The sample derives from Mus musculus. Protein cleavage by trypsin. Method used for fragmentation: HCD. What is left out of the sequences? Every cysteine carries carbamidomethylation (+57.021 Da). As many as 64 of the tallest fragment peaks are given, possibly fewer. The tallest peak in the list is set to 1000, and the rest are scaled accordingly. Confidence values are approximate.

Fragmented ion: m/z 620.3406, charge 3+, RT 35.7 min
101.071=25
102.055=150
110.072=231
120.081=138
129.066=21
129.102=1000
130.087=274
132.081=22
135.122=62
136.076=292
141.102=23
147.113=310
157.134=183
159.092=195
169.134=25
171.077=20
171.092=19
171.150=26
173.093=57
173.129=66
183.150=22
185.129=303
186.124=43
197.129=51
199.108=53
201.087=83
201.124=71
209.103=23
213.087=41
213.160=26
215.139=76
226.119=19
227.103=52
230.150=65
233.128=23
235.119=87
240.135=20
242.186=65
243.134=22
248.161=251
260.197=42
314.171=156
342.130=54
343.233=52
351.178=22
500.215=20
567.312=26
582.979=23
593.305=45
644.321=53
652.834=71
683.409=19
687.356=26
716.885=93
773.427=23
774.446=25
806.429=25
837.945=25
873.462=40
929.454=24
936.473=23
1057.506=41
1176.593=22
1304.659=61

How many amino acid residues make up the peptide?
16 residues in total.

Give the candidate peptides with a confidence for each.
1. LAELKQECLARGLETK [confident]

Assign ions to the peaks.
101.071 (immonium Q), 102.055 (immonium E), 129.102 (y1-H2O), 130.087 (y1-NH3), 147.113 (y1), 157.134 (a2), 185.129 (b2), 230.150 (y2-H2O), 248.161 (y2), 314.171 (b3), 644.321 (y11-NH3++), 652.834 (y11++), 683.409 (b6), 716.885 (y12++), 773.427 (y13++), 774.446 (y7), 806.429 (b14++), 837.945 (y14++), 873.462 (y15++), 1176.593 (y10), 1304.659 (y11)